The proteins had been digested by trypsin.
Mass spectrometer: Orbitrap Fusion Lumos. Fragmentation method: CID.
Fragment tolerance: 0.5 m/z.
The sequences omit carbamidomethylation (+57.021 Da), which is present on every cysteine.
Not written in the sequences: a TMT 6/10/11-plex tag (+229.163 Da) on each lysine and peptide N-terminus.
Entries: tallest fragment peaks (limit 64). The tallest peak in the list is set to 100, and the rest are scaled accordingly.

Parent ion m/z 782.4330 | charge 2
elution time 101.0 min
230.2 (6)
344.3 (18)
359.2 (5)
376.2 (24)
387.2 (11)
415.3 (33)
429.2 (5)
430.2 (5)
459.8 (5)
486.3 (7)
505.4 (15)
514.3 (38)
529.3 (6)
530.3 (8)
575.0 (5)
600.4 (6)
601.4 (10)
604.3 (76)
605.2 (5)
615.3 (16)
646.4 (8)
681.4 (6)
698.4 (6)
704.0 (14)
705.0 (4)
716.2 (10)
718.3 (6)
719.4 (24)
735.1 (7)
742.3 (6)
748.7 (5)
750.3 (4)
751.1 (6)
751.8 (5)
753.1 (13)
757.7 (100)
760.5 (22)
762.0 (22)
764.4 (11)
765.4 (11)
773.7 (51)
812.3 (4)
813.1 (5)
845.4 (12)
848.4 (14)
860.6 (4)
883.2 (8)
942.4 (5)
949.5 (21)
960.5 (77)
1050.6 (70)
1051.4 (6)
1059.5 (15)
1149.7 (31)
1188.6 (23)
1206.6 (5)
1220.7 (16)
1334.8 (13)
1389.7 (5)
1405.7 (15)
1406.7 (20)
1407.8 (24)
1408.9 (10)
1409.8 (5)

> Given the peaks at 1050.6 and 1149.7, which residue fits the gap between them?
Peak-to-peak difference 99.1; matches valine (V), residue mass 99.1.

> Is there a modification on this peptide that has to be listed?
No.

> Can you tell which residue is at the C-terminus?
K, that is, lysine.

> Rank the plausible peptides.
NAVTTEDVEK (secure)

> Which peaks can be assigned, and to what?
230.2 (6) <none>
344.3 (18) <b1>
359.2 (5) <y1-NH3>
376.2 (24) <y1>
387.2 (11) <a2>
415.3 (33) <b2>
429.2 (5) <none>
430.2 (5) <none>
459.8 (5) <none>
486.3 (7) <a3>
505.4 (15) <y2>
514.3 (38) <b3>
529.3 (6) <none>
530.3 (8) <none>
575.0 (5) <none>
600.4 (6) <none>
601.4 (10) <none>
604.3 (76) <y3>
605.2 (5) <y3 M+1>
615.3 (16) <b4>
646.4 (8) <none>
681.4 (6) <none>
698.4 (6) <b5-H2O>
704.0 (14) <none>
705.0 (4) <none>
716.2 (10) <none>
718.3 (6) <none>
719.4 (24) <y4>
735.1 (7) <none>
742.3 (6) <none>
748.7 (5) <none>
750.3 (4) <none>
751.1 (6) <none>
751.8 (5) <none>
753.1 (13) <none>
757.7 (100) <none>
760.5 (22) <none>
762.0 (22) <none>
764.4 (11) <none>
765.4 (11) <none>
773.7 (51) <prec-H2O++>
812.3 (4) <none>
813.1 (5) <none>
845.4 (12) <b6>
848.4 (14) <y5>
860.6 (4) <none>
883.2 (8) <none>
942.4 (5) <b7-H2O>
949.5 (21) <y6>
960.5 (77) <b7>
1050.6 (70) <y7>
1051.4 (6) <y7 M+1>
1059.5 (15) <b8>
1149.7 (31) <y8>
1188.6 (23) <b9>
1206.6 (5) <none>
1220.7 (16) <y9>
1334.8 (13) <none>
1389.7 (5) <none>
1405.7 (15) <none>
1406.7 (20) <none>
1407.8 (24) <none>
1408.9 (10) <none>
1409.8 (5) <none>

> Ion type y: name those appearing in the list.
y1, y2, y3, y4, y5, y6, y7, y8 and y9.

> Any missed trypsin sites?
No site was missed.